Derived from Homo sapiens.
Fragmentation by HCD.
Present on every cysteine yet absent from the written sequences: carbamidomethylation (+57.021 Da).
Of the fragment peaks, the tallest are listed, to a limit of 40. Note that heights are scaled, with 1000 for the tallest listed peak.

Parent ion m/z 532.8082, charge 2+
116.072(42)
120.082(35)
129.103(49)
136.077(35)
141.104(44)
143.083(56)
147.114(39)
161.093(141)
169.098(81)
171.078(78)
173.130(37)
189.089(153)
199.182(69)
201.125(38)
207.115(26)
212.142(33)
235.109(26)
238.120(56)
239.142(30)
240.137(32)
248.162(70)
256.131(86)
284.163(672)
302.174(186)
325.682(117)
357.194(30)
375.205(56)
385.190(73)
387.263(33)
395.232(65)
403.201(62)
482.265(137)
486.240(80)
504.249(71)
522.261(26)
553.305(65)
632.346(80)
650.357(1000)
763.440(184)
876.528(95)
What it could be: {"TSLLPASFTK": "99%"}
Modifications: none | Calculated mass: 1063.5914 Da | Explained intensity: 86% | Stretches of unproven order: T1-S2
Fragment ions:
mz,ion
650.36,y6
284.16,b3-18
302.17,b3
763.44,y7
189.09,b2
161.09,a2
482.27,y4
325.68,y6^2+
876.53,y8
256.13,int. PAS
169.10,int. PA
632.35,y6-18
171.08,b2-18
504.25,int. PASFT
248.16,y2
395.23,y3
553.31,y5
403.20,int. PASF
238.12,int. PAS-18
129.10,y1-18
141.10,int. PA-28
147.11,y1
201.13,int. SL
173.13,int. SL-28
120.08,Imm-F
235.11,int. SF
207.12,int. SF-28